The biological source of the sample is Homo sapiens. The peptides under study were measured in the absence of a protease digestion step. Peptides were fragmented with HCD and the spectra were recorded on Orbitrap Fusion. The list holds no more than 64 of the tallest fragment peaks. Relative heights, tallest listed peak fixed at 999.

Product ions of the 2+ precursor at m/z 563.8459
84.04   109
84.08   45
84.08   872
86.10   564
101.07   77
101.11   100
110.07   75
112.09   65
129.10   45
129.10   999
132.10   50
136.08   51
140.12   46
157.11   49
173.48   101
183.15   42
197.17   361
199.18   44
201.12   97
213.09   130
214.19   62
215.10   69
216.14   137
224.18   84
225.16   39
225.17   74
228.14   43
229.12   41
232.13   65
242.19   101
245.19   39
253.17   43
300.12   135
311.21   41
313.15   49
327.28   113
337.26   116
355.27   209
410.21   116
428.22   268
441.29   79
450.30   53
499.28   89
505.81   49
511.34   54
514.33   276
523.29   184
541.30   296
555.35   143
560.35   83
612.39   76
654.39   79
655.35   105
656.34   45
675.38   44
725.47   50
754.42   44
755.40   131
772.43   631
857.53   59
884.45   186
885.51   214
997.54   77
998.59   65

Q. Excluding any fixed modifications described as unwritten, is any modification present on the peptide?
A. No modification to report.

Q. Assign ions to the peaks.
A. {"84.08": "imm. K-NH3", "86.10": "imm. L/I", "101.11": "a1+", "214.19": "a2+", "215.10": "y2-NH3+", "224.18": "b2-H2O+", "225.16": "b2-NH3+", "232.13": "y2+", "242.19": "b2+", "300.12": "int. PDS", "327.28": "a3+", "337.26": "b3-H2O+", "355.27": "b3+", "428.22": "int. PDSK", "541.30": "int. PDSKI", "560.35": "y5+", "654.39": "b6+", "655.35": "int. PDSKIN", "675.38": "y6+", "754.42": "y7-H2O+", "755.40": "y7-NH3+", "772.43": "y7+", "885.51": "y8+", "998.59": "y9+"}

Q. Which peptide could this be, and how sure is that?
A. KIIPDSKINV
Confidence: 0.99
Another precursor seems to contribute: RILQTIRQV (2+, m/z 563.86): b4+ 511.34, b5+ 612.39, b6+ 725.47, y7+ 857.53